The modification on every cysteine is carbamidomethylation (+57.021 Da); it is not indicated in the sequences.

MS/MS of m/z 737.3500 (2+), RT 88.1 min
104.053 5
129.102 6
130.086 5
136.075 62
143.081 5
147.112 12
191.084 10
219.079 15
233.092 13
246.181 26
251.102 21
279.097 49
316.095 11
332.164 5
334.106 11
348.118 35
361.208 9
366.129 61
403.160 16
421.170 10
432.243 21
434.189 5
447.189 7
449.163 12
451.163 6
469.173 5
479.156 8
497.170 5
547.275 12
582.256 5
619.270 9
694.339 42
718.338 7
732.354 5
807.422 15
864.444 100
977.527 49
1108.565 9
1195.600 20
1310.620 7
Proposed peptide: YDSMLGIFDADVK (99%)
Elemental formula: C66H100N14O22S | Calculated mass: 1472.6857 Da | Explained intensity: 89% | Bonds covered: 12 of 12 | Order not shown by the fragments: none
Fragment annotation:
104.053 5 imm M
129.102 6 y(1)-H2O+
130.086 5 y(1)-NH3+
136.075 62 imm Y
143.081 5 none
147.112 12 y(1)+
191.084 10 SM-CO internal
219.079 15 SM internal
233.092 13 none
246.181 26 y(2)+
251.102 21 a(2)+
279.097 49 b(2)+
316.095 11 DSM-H2O internal
332.164 5 SML internal
334.106 11 DSM internal
348.118 35 b(3)-H2O+
361.208 9 y(3)+
366.129 61 b(3)+
403.160 16 none
421.170 10 none
432.243 21 y(4)+
434.189 5 none
447.189 7 DSML internal
449.163 12 FDAD internal
451.163 6 none
469.173 5 a(4)+
479.156 8 b(4)-H2O+
497.170 5 b(4)+
547.275 12 y(5)+
582.256 5 none
619.270 9 none
694.339 42 y(6)+
718.338 7 none
732.354 5 none
807.422 15 y(7)+
864.444 100 y(8)+
977.527 49 y(9)+
1108.565 9 y(10)+
1195.600 20 y(11)+
1310.620 7 y(12)+

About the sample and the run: This one is from Marchantia polymorpha. Proteins were subjected to digestion with trypsin. Acquisition: HCD on Q Exactive Plus.